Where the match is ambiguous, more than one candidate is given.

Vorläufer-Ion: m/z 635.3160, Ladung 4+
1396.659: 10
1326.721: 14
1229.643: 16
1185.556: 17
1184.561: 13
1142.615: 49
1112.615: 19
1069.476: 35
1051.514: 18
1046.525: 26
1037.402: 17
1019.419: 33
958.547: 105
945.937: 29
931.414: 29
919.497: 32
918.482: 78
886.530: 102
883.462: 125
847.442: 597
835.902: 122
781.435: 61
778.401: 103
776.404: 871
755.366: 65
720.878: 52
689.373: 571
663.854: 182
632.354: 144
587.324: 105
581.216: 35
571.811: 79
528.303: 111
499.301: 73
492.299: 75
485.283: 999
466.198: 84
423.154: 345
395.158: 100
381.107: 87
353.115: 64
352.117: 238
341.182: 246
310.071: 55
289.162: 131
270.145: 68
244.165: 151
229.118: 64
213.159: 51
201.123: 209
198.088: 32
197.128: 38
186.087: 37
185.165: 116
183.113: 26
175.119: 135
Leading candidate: VENALNNLDDNPSPGDRQSLLEK
Posterior probability: 0.90
Theoretical neutral mass: 2537.2358 Da
Error: -0.3 ppm
Taxon: Mus musculus
Order not fixed by the main ion series: V1-E2, N3-N7, P14-K23
Interpreted peaks:
  201.123 a2
  229.118 b2
  571.811 y10 2+
  663.854 y12 2+
  720.878 y13 2+
  755.366 b7
  778.401 y14 2+
  835.902 y15 2+
  1142.615 y10
  1229.643 y11
  1326.721 y12

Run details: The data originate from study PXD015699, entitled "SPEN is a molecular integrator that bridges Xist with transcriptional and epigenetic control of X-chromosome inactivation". The sample was prepared from Mus musculus. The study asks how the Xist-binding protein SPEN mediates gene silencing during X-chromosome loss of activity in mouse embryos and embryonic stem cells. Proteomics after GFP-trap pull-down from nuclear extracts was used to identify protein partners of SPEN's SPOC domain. Recorded for this sample: material: nuclear extract; extract: GFP-trap immunoprecipitate. The digesting enzyme was trypsin. Spectra from Q Exactive HF-X, fragmentation method HCD.